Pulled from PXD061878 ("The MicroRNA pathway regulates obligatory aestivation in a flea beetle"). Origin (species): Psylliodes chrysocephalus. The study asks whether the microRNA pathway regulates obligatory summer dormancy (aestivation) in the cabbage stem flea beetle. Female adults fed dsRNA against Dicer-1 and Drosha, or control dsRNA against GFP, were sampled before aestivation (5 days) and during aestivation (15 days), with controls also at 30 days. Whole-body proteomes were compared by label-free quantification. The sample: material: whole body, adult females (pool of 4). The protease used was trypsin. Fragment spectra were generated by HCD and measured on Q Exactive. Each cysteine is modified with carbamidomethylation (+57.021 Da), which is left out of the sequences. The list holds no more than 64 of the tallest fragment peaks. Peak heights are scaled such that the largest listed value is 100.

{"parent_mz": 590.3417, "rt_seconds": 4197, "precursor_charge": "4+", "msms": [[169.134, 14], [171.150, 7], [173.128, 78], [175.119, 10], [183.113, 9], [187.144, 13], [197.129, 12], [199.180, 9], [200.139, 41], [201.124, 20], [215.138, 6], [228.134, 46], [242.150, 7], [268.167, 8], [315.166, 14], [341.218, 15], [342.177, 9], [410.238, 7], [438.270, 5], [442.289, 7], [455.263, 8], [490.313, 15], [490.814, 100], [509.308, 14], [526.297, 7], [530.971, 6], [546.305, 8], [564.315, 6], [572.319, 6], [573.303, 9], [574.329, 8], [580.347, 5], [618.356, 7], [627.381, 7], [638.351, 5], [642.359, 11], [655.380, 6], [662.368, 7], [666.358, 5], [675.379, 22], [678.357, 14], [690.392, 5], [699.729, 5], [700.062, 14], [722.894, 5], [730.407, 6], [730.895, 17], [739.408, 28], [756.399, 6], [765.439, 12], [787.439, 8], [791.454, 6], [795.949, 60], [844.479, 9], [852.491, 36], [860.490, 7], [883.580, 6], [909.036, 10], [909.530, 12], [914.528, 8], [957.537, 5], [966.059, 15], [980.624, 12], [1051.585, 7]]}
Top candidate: SLNLNLILQNALHMRPGVNIK
Probability: 0.99
Could also be: -
Mods: none
Mass error: +0.5 ppm
Bond coverage: 13 of 20
From protein: Glutamate synthase [NADH] (PSYICH_LOCUS5645, A0A9P0GCQ0)
Protein positions: 1205-1225
Order taken from the database: S1-L2, A11-L12, M14-R15, P16-V18, N19-K21
Fragment annotation:
m/z 627.381: y6
m/z 914.528: y8 +MR
m/z 1051.585: y9 +H
m/z 526.297: y9^2
m/z 618.356: y11^2 +AL
m/z 675.379: y12^2 +N
m/z 739.408: y13^2 +Q
m/z 795.949: y14^2 +L
m/z 530.971: y14^3
m/z 852.491: y15^2 +I
m/z 909.036: y16^2 +L
m/z 966.059: y17^2 +N
m/z 201.124: b2 +SL
m/z 315.166: b3 +N
m/z 655.380: b6 +LNL
m/z 662.368: b18^3
m/z 574.329: y10-NH3^2
m/z 730.895: y13-NH3^2
m/z 787.439: y14-NH3^2
m/z 957.537: y17-NH3^2
m/z 183.113: b2-H2O
m/z 410.238: b4-H2O
m/z 638.351: b6-NH3
m/z 173.128: a2
m/z 200.139: int. LN-CO
m/z 228.134: int. LN
m/z 242.150: int. LQ
m/z 341.218: int. LNL
m/z 342.177: int. NLN
m/z 455.263: int. LNLN
m/z 909.530: y16^2 isotope